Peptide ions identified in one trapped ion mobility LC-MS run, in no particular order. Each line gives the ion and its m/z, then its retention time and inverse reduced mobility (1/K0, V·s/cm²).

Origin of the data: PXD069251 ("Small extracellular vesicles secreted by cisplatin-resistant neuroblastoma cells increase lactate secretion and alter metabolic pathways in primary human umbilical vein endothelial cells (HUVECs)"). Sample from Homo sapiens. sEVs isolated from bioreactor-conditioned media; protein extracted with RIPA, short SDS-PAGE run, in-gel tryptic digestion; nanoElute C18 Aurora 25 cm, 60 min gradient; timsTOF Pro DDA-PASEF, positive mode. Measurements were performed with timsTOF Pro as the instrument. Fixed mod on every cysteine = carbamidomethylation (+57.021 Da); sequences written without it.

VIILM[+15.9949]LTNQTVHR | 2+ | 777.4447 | 31.0 min | 1.069
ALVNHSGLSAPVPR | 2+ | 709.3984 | 20.9 min | 1.005
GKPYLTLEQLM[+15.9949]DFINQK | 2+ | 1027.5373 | 47.2 min | 1.183
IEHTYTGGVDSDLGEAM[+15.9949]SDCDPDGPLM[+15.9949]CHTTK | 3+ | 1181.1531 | 25.9 min | 1.055
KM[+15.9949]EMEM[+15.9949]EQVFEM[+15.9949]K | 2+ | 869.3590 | 17.3 min | 1.053
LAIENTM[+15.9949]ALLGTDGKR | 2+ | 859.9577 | 29.0 min | 1.104
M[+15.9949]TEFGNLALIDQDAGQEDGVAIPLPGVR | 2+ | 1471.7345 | 53.2 min | 1.369
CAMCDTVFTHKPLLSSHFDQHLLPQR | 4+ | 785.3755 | 35.9 min | 0.975
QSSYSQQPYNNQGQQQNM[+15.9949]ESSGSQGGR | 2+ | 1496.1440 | 11.7 min | 1.220
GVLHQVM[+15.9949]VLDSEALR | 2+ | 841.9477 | 34.0 min | 1.080
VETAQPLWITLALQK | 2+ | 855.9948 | 51.1 min | 1.081
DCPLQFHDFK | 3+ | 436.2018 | 27.3 min | 0.723
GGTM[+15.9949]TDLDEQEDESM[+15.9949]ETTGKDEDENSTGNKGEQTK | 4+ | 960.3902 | 12.8 min | 1.037
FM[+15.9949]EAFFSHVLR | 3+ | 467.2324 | 35.5 min | 0.794
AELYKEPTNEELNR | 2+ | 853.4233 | 18.3 min | 1.063
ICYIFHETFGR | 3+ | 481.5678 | 31.4 min | 0.836
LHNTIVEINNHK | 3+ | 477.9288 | 12.7 min | 0.781
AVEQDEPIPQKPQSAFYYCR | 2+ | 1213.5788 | 27.6 min | 1.230
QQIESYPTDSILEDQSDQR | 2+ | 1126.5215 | 31.7 min | 1.188
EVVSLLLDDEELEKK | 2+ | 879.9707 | 38.1 min | 1.145
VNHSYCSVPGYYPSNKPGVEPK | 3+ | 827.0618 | 19.6 min | 1.054
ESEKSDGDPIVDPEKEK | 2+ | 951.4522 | 13.0 min | 1.084
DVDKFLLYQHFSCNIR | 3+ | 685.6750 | 36.4 min | 0.914
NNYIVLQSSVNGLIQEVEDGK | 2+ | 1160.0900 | 54.3 min | 1.249
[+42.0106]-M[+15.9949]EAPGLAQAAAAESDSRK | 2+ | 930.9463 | 25.9 min | 1.203
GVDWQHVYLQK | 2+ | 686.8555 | 28.0 min | 0.976
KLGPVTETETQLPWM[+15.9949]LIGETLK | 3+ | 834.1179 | 51.5 min | 0.943
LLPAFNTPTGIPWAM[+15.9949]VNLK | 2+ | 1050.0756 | 53.1 min | 1.176
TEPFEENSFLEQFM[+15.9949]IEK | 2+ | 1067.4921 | 49.4 min | 1.169
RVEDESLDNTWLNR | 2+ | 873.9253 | 27.6 min | 1.069
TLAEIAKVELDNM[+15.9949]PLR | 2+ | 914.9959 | 36.3 min | 1.143
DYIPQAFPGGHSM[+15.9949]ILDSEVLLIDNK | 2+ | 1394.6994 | 48.1 min | 1.357
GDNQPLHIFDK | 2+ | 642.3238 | 25.7 min | 0.928
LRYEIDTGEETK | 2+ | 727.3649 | 18.0 min | 1.004
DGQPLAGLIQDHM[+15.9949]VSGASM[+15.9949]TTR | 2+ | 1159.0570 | 31.7 min | 1.216
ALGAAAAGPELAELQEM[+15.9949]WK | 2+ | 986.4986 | 43.8 min | 1.139
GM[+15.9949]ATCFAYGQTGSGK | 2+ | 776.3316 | 17.3 min | 0.980
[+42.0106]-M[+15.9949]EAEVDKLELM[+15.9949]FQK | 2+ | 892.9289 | 39.0 min | 1.125